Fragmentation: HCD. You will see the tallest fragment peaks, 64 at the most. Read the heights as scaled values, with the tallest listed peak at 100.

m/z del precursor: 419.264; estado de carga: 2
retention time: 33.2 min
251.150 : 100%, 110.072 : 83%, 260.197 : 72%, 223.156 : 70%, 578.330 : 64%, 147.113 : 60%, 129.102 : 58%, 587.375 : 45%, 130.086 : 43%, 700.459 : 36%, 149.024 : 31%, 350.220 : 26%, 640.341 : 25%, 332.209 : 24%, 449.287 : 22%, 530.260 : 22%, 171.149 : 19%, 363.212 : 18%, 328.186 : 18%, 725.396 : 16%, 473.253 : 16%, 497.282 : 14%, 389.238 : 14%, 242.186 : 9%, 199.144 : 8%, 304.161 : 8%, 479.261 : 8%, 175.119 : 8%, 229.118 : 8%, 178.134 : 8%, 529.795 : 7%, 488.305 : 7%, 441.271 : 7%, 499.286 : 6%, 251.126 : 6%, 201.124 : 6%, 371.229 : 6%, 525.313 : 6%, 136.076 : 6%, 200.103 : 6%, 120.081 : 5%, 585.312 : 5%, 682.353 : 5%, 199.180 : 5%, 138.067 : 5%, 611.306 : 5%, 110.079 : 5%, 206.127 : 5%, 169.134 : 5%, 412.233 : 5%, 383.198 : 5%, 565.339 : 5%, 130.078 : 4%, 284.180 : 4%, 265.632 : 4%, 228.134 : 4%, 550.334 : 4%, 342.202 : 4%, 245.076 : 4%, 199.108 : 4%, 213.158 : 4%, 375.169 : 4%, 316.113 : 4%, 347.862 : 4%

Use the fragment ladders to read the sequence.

Precursor m/z = 419.264, charge = 2+, neutral mass = 836.513 Da.

Series: y; read from: C-terminus; start: water plus a proton (19.018):
y1 147.113: +128.095 = K
y2 260.197: +113.084 = L/I
y3 389.238: +129.041 = E
y4 488.305: +99.067 = V
y5 587.375: +99.070 = V
y6 700.459: +113.084 = L/I
Beyond the last y ion, up to the whole peptide (MH+): 137.06 = H

The b series goes from the N-terminus, and its starting value is a proton (1.007):
b2 251.150: +250.143 = perhaps H + L/I (order unknown)
b3 350.220: +99.070 = V
b4 449.287: +99.067 = V
b5 578.330: +129.043 = E
MH+ - H2O - last b ion: 241.18 = perhaps K + L/I (order unknown)

Match = HLVVEIK, mass (calc.) = 836.512 Da. These steps cannot tell L from I.

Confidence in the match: 99%
What each peak is: 251.150 b2, 110.072 H immonium, 260.197 y2, 223.156 a2, 578.330 b5, 147.113 y1, 129.102 y1-H2O, 587.375 y5, 130.086 y1-NH3, 700.459 y6, 350.220 b3, 332.209 b3-H2O, 449.287 b4, 171.149 int(VV-CO), 328.186 int(VVE), 389.238 y3, 242.186 y2-H2O, 199.144 int(VV), 229.118 int(VE), 488.305 y4, 441.271 int(LVVE), 201.124 int(VE-CO), 371.229 y3-H2O, 550.334 a5, 342.202 int(VEI), 213.158 int(LV)